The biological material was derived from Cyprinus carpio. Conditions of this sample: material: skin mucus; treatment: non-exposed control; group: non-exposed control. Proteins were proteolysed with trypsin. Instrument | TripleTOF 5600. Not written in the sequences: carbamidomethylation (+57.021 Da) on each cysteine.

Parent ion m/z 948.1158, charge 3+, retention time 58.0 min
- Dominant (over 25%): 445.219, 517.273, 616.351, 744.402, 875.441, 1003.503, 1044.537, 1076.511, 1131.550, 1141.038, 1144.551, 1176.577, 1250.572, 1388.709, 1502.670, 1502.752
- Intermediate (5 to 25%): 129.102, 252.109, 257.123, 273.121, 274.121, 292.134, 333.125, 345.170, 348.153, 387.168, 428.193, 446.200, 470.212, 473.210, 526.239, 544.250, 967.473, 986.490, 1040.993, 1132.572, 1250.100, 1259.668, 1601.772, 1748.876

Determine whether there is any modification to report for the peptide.
Yes. The peptide carries the following: oxidation on M10.

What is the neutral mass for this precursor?
2841.326 Da. Working: subtract the proton mass 1.00728 from the m/z, then multiply by 3.

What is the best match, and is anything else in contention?
AGAGSFAEAM(ox)ANFVNEKQQMQVLNDR
ID confidence: near certain, 99%

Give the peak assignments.
257.123 -> b4, 273.121 -> y2-NH3, 333.125 -> internal M(ox)AN, 348.153 -> internal FAE, 387.168 -> y3-NH3, 473.210 -> b6-H2O, 517.273 -> y4, 544.250 -> b7-H2O, 616.351 -> y5, 744.402 -> y6, 875.441 -> y7, 967.473 -> y16++, 986.490 -> y8-NH3, 1003.503 -> y8, 1040.993 -> y17++, 1076.511 -> y18++, 1131.550 -> y9, 1141.038 -> y19++, 1176.577 -> y20++, 1250.100 -> y21++, 1259.668 -> y10, 1388.709 -> y11, 1502.752 -> y12, 1748.876 -> y14

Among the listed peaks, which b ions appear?
b4.

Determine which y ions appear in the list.
y4, y5, y6, y7, y8, y9, y10, y11, y12, y14, y16, y17, y18, y19, y20 and y21.